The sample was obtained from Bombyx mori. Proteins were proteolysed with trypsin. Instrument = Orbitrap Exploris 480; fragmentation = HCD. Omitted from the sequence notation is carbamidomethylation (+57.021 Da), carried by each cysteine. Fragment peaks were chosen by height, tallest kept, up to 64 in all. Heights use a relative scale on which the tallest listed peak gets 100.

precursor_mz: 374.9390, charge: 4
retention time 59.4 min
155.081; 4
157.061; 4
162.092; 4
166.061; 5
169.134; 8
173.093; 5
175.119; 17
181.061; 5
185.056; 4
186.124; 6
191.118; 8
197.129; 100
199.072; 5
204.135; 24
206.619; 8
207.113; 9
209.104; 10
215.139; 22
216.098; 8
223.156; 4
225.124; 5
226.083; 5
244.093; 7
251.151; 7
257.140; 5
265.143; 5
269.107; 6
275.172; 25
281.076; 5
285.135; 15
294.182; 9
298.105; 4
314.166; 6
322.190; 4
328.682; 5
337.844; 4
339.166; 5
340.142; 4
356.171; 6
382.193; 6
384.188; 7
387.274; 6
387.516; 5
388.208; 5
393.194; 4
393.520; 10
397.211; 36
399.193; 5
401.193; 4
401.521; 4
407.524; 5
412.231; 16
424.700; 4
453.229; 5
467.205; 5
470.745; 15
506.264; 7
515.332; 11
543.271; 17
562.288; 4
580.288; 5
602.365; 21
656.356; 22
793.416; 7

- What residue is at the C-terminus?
  Lysine [K].

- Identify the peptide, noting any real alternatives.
  EINEAFHLMHAGK (prob. 99%)

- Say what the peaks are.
  y2-18 (186.124); y2 (204.135); y4^2 (206.619); a2 (215.139); b2-18 (225.124); y7^3 (265.143); y3 (275.172); y8^3 (314.166); y6^2 (328.682); y9^3 (337.844); b3-18 (339.166); int MHA (340.142); int AFH (356.171); int HLM (382.193); y7^2 (397.211); y4 (412.231); int LMHA (453.229); y8^2 (470.745); y9^2 (506.264); y5 (543.271); y6 (656.356); y7 (793.416)

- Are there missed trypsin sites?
  No missed cleavages.